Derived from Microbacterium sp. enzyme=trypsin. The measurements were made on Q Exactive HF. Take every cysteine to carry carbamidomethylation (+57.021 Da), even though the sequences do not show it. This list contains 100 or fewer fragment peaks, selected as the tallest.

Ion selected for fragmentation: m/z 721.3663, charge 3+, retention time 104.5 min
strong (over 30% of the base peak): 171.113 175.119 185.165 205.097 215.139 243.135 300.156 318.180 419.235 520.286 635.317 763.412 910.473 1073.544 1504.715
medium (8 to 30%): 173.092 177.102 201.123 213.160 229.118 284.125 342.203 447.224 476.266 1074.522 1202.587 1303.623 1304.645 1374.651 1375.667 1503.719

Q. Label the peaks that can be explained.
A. b2 205.097, y4 520.286, int LE 243.135, int GLE 300.156, y3 419.235, int LV-CO 185.165, int GL 171.113, int LE-CO 215.139, y8 1073.544, b3 318.180, y5 635.317, y7 910.473, y1 175.119, y6 763.412, a2 177.102, y9 1202.587, y10 1303.623, int LV 213.160, int VE 229.118, b4 447.224, y12 1503.719, int VE-CO 201.123, y11 1374.651, int AT 173.092, int ELV 342.203

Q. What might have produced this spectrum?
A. FGLELVEATEYFKDTPFR
Posterior probability: 99%
Alternatives: none in contention

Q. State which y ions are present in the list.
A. y1, y3, y4, y5, y6, y7, y8, y9, y10, y11 and y12.

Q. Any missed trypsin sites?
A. The missed-cleavage count is 1, with no cut after K13.

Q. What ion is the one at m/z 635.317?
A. That peak, m/z 635.317, is y5: the last 5 residues (DTPFR), charge 1+.